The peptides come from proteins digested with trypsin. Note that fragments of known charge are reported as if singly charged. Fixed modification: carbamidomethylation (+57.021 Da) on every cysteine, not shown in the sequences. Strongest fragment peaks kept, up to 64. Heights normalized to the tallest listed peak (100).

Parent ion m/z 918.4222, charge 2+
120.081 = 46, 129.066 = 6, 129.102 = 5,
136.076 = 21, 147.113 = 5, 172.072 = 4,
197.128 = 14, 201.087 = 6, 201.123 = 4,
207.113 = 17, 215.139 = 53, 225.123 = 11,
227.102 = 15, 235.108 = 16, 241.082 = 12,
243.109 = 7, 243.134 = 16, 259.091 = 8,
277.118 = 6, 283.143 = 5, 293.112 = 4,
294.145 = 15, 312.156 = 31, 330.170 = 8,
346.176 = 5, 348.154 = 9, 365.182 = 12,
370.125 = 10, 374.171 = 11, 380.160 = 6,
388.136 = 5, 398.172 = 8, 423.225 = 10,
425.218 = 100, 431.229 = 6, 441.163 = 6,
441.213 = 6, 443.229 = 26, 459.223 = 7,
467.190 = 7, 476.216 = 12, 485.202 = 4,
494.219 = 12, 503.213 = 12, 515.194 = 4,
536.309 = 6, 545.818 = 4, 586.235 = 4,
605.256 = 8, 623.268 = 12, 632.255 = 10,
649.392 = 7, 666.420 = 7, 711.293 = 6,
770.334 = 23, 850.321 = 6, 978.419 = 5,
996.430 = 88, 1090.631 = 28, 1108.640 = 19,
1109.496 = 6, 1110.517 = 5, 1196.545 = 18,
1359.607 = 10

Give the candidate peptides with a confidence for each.
* EISFYSLPEFEEW(diox)K	0.90

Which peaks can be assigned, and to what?
| m/z | ion |
|---|---|
| 120.081 | F immonium |
| 129.102 | y1-H2O |
| 136.076 | Y immonium |
| 147.113 | y1 |
| 201.123 | int IS |
| 207.113 | int SF-CO |
| 215.139 | a2 |
| 225.123 | b2-H2O |
| 227.102 | int PE |
| 235.108 | int SF |
| 241.082 | int EE-H2O |
| 243.134 | b2 |
| 259.091 | int EE |
| 277.118 | int EF |
| 312.156 | b3-H2O |
| 330.170 | b3 |
| 348.154 | y2-NH3 |
| 365.182 | y2 |
| 374.171 | int PEF |
| 380.160 | int SFY-H2O |
| 398.172 | int SFY |
| 459.223 | b4-H2O |
| 476.216 | y3-H2O |
| 485.202 | int SFYS |
| 494.219 | y3 |
| 503.213 | int PEFE |
| 605.256 | y4-H2O |
| 623.268 | y4 |
| 632.255 | int PEFEE |
| 770.334 | y5 |
| 850.321 | int PEFEEW(diox) |
| 978.419 | y7-H2O |
| 996.430 | y7 |
| 1196.545 | y9 |
| 1359.607 | y10 |

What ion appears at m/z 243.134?
Assignment for m/z 243.134: b2, i.e. the first 2 residues (EI), charge 1+.

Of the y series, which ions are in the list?
y1, y2, y3, y4, y5, y7, y9 and y10.

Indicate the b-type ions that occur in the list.
b2 and b3.

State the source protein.
DNA topoisomerase 2 (LOC118272495, A0A2H1VFE3, Spodoptera frugiperda), residues 593 to 606 (not unique: other genes encoding it, 1).